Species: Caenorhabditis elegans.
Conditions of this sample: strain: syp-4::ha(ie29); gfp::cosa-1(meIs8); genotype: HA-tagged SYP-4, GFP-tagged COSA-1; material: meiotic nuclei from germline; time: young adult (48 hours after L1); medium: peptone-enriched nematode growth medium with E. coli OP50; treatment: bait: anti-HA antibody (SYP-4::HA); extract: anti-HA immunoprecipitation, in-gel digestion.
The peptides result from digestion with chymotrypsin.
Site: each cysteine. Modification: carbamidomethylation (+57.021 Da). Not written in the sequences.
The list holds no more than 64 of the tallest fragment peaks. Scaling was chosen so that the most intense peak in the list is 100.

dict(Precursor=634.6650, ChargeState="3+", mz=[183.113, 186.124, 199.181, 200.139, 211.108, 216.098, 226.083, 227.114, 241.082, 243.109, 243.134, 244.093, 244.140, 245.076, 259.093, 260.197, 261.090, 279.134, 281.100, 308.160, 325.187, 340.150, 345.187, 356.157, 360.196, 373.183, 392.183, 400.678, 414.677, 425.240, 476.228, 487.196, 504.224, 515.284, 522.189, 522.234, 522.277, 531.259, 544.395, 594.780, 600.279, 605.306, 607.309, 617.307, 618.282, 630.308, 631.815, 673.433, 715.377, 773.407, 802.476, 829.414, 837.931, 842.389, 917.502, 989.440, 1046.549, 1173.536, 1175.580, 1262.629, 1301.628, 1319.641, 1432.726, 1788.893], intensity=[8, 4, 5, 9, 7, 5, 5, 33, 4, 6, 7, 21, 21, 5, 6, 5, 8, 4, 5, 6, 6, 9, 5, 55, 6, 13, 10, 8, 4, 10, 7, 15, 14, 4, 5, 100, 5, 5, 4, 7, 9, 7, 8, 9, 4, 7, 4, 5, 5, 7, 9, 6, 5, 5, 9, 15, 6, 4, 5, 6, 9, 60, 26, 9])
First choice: INELIGSEEDEERKKL (99%)
Molecular formula: C80H136N22O31; Intensity explained: 28%; Organism: Caenorhabditis elegans; Specificity: one end was not made by the enzyme; Residues whose order the peaks leave open: R13-K14, K15-L16
Fragment assignments:
- a2, 200.14
- b2-NH3, 211.11
- y2, 260.20
- b3-NH3, 340.15
- y4, 544.40
- y10²⁺, 631.82
- y5, 673.43
- y13²⁺, 773.41
- y6, 802.48
- y14-NH3²⁺, 829.41
- y14²⁺, 837.93
- y7, 917.50
- y8, 1046.55
- y9, 1175.58
- y10, 1262.63
- y11-H2O, 1301.63
- y11, 1319.64
- y12, 1432.73
- y15, 1788.89